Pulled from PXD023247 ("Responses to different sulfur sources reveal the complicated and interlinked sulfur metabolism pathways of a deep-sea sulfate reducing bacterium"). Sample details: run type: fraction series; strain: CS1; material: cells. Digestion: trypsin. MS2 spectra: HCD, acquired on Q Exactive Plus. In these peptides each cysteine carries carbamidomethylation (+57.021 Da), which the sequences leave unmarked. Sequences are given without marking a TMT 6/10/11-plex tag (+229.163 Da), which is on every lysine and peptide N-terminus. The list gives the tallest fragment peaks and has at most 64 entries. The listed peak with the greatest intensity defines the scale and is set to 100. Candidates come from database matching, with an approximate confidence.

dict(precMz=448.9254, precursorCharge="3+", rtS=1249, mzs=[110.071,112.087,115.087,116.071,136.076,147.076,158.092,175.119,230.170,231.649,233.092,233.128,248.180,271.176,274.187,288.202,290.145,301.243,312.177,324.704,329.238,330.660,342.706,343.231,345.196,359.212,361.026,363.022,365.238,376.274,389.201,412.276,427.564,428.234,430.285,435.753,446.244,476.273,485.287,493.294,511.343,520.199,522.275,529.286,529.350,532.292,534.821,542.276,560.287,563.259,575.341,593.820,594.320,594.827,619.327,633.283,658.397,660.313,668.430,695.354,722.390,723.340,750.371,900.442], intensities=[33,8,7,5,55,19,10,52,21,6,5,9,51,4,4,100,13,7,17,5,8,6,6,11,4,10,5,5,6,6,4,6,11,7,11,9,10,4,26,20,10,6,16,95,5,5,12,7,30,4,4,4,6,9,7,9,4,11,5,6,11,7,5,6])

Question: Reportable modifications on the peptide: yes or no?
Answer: Negative.

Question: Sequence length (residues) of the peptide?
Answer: A total of 9 residues.

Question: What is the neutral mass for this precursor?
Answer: Result 1343.754 Da; calc: (m/z − 1.00728) × 3.

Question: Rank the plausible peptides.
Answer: VTVRPCDLR
Reliability: 0.99

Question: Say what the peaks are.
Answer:
112.087: R-NH3 immonium
158.092: y1-NH3
175.119: y1
230.170: cleaved tag
271.176: y2-NH3
288.202: y2
301.243: a1
329.238: b1
330.660: y5^2
343.231: b4^2
412.276: b2-H2O
430.285: b2
511.343: b3-H2O
529.286: b7^2
529.350: b3
563.259: y4
660.313: y5
668.430: b4-NH3

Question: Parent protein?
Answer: Methyltransferase (E8L03_11155, A0ABX6NI92), residues 216 to 224; number of other genes with the same peptide: 1.

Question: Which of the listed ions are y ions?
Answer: y1, y2, y4 and y5.